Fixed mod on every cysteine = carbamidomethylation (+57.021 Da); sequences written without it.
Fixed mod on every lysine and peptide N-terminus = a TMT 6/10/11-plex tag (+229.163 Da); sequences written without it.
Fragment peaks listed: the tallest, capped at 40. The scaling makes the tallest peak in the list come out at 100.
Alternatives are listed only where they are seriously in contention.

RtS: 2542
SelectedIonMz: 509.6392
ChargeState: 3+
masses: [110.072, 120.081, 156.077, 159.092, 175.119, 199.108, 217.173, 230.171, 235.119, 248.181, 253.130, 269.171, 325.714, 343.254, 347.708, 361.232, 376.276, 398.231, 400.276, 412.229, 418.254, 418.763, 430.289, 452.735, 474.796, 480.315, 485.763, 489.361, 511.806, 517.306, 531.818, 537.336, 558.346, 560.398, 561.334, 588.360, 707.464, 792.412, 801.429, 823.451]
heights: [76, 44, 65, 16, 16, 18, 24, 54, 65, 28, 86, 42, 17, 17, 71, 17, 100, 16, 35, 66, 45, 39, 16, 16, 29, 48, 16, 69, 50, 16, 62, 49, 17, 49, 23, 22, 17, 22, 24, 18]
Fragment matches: {"156.077": "y1 +H", "253.130": "y2 +P", "400.276": "b2 +AV", "537.336": "b3 +H", "269.171": "b3^2+", "325.714": "b4^2+ +L", "361.232": "b5^2+ +A", "418.254": "b6^2+ +N", "474.796": "b7^2+ +L", "531.818": "b8^2+ +N", "588.360": "b9^2+ +L", "235.119": "y2-H2O", "110.072": "immonium H", "230.171": "tag ion"}
Peptide: AVHLANLNLVPH
How sure: 0.99
PTMs: only the fixed ones | Elemental formula: C67[13C]4H116N19[15N]O17 | Calculated monoisotopic mass: 1525.8932 Da | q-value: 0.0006 | Protein's organism: Rattus norvegicus | Precursor neutral mass: 1525.896 Da | Order not fixed by the main ion series: A1-V2

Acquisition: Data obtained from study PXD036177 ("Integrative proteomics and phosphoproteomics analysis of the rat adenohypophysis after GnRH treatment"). The biological source of the sample is Rattus norvegicus. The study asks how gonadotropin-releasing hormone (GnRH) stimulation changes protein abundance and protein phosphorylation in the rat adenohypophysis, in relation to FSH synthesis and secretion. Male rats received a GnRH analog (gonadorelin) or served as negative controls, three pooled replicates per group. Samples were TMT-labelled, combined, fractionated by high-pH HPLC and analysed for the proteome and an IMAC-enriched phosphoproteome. Conditions of this sample: material: adenohypophysis; multiplexed conditions: negative control and GnRH (gonadorelin) treated. For digestion, trypsin was used. Spectra were recorded on Q Exactive HF using HCD fragmentation.